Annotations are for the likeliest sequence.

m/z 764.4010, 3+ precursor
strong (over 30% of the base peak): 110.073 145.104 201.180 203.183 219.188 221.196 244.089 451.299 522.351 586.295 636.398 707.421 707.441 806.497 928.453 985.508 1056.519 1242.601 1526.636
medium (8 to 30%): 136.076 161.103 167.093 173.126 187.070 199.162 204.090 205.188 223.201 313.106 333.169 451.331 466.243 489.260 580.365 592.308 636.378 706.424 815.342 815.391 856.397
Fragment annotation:
y2 +AK(+304.21) 522.351
y4 +GG 636.398
y5 +A 707.441
y6 +V 806.497
b5 466.243
b9 928.453
b11 +GA 1056.519
a2 173.126
Imm-H 110.073
Imm-Y 136.076
Peptide: TVGHAGYELGADASGVVAGGAK(+304.21) [probable]
Elemental formula: C92[13C]7H159N28[15N]O33
Calculated mass: 2290.1860 Da
Error: -2.1 ppm
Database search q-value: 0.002
Species: Arachis hypogaea

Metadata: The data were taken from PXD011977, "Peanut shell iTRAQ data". Source species: Arachis hypogaea. Experimental condition: run type: fraction series; material: shell; extract: high-pH reversed-phase peptide fraction; itraq channels: mixed treatment conditions. Digestion was done with trypsin. Instrument of acquisition: TripleTOF 5600.